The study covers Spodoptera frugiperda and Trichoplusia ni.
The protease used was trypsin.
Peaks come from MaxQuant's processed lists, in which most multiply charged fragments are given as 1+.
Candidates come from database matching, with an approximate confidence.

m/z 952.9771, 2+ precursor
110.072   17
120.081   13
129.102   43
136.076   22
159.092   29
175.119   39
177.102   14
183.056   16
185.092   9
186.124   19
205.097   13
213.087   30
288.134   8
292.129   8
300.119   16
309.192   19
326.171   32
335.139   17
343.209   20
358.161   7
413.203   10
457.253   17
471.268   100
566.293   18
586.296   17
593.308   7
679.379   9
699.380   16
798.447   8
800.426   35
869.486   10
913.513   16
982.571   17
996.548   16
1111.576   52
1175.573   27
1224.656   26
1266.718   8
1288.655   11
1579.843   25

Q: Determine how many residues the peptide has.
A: 17 residues in total.

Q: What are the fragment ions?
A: y1 = 175.12, y3 = 343.21, y4 = 457.25, y5 = 586.30, y6 = 699.38, y7 = 800.43, y8 = 913.51, y10 = 1175.57, y11 = 1288.66, b2 = 205.10, b3 = 292.13, y9-CH4SO = 996.55, y10-CH4SO = 1111.58, y11-CH4SO = 1224.66, a2 = 177.10, internal SPD = 300.12, internal PDL = 326.17, internal SPDL = 413.20, imm. F = 120.08

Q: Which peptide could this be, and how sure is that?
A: GFSPDLIDM[Oxidation]ITIENPAR
Posterior probability: 0.99

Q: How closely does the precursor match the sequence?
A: From the calculated m/z, 952.9748, an error of +2.5 ppm follows.

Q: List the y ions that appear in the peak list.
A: y1, y3, y4, y5, y6, y7, y8, y10 and y11.